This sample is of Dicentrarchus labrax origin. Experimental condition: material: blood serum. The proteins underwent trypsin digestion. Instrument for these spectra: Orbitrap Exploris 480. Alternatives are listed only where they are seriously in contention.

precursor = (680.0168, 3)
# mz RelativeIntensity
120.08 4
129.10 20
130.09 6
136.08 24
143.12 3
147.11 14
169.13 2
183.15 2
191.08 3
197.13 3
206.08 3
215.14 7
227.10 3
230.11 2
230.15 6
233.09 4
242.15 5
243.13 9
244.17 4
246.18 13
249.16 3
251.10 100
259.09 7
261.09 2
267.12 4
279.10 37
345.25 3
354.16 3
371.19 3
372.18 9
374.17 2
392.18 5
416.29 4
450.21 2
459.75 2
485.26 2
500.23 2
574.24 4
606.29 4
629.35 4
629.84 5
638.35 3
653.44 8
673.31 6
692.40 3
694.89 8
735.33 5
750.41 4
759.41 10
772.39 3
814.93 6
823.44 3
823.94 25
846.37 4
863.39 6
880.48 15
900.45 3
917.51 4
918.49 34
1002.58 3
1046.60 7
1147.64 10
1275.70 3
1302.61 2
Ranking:
- DYIEELQTKPEFQ(+0.98)AVVK (near certain, 98%)
Intensity explained: 83%
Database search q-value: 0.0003
Protein: Apolipoprotein A-II (apoa2, A0A8P4KSP4)
Order not shown by the fragments: D1-Y2, P10-E11, F12-Q13
Labelled peaks: 251.10 [a2+] | 279.10 [b2+] | 918.49 [y8+] | 823.94 [y14++] | 136.08 [imm(Y)] | 129.10 [y1-H2O+] | 880.48 [y15++] | 147.11 [y1+] | 246.18 [y2+] | 759.41 [y13++] | 1147.64 [y10+] | 372.18 [internal-IEE] | 243.13 [internal-IE] | 694.89 [y12++] | 259.09 [internal-EE] | 215.14 [internal-IE-CO] | 1046.60 [y9+] | 814.93 [y14-H2O++] | 230.15 [internal-TK] | 130.09 [y1-NH3+] | 629.84 [y11-NH3++] | 242.15 [internal-LQ] | 392.18 [b3+] | 416.29 [y4+] | 629.35 [y11-H2O++] | 750.41 [y13-H2O++] | 120.08 [imm(F)] | 1275.70 [y11+] | 638.35 [y11++] | 371.19 [internal-ELQ] | 227.10 [internal-PE] | 354.16 [internal-IEE-H2O] | 692.40 [y6+] | 345.25 [y3+] | 459.75 [y8++] | 485.26 [internal-IEEL] | 500.23 [internal-EELQ] | 374.17 [b3-H2O+] | 261.09 [b2-H2O+] | 230.11 [internal-QT]